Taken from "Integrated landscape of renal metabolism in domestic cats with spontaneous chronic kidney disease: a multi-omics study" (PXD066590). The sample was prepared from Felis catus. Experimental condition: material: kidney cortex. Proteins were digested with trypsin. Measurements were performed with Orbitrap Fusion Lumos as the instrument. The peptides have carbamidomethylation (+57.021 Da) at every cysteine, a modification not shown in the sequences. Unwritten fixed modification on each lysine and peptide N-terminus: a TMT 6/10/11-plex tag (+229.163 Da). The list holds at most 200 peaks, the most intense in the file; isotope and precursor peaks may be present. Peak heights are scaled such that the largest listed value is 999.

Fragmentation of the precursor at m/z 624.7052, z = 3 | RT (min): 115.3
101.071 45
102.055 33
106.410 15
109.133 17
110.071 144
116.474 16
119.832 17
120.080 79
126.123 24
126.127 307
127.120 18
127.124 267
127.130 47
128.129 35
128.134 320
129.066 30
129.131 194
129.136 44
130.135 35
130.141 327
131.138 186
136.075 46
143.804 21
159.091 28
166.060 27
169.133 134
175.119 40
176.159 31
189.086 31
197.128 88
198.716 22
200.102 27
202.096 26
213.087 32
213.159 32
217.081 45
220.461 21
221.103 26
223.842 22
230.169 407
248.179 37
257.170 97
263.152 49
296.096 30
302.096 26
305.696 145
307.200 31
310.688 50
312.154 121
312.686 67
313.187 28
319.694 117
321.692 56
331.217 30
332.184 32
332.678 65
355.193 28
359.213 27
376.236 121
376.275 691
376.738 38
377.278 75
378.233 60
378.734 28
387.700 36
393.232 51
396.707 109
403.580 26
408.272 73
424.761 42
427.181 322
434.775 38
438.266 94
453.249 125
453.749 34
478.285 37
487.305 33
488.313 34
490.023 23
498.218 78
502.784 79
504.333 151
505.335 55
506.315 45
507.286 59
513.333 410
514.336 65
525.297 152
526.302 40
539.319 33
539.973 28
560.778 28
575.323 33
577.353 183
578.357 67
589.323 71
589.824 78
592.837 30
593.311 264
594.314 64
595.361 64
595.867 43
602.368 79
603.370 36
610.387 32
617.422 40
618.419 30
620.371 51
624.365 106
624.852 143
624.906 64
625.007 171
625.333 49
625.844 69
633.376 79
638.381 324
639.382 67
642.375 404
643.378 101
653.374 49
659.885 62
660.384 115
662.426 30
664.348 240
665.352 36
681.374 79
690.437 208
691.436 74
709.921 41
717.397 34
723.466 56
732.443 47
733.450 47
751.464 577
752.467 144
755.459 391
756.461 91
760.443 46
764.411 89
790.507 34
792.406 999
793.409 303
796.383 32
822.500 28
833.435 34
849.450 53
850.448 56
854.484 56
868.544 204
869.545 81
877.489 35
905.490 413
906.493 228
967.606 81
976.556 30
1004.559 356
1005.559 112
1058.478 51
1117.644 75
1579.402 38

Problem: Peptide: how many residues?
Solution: The peptide has 12 residues.

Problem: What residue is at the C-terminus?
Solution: Lysine, symbol K.

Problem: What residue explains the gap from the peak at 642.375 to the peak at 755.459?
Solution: The spacing of 113.084 matches leucine or isoleucine (L/I), whose residue mass is 113.084.

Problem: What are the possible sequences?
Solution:
- TFDAQIVIIEHK - confident

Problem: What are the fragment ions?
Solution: 376.275 = y1, 513.333 = y2, 257.170 = y2^2, 642.375 = y3, 321.692 = y3^2, 755.459 = y4, 378.233 = y4^2, 868.544 = y5, 434.775 = y5^2, 967.606 = y6, 331.217 = b1, 478.285 = b2, 593.311 = b3, 664.348 = b4, 792.406 = b5, 905.490 = b6, 1004.559 = b7, 1117.644 = b8, 624.365 = y3-18, 312.686 = y3-18^2, 764.411 = a5, 200.102 = internal-AQ, 213.159 = internal-IV, 313.187 = internal-AQI, 101.071 = imm. Q, 102.055 = imm. E, 110.071 = imm. H, 120.080 = imm. F, 230.169 = intact tag, 126.123 = tag reporter, 126.127 = tag reporter, 127.120 = tag reporter, 127.124 = tag reporter, 127.130 = tag reporter, 128.129 = tag reporter, 128.134 = tag reporter, 129.131 = tag reporter, 129.136 = tag reporter, 130.135 = tag reporter, 130.141 = tag reporter, 131.138 = tag reporter, 377.278 = y1 13C, 378.734 = y4^2 13C, 514.336 = y2 13C, 594.314 = b3 13C, 643.378 = y3 13C, 665.352 = b4 13C, 756.461 = y4 13C, 793.409 = b5 13C, 869.545 = y5 13C, 906.493 = b6 13C, 1005.559 = b7 13C

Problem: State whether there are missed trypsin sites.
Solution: The peptide contains none.

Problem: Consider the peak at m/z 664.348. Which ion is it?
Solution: That's b4 at m/z 664.348, in other words the first 4 residues (TFDA), charge 1+.

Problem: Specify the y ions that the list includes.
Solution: y1, y2, y3, y4, y5 and y6.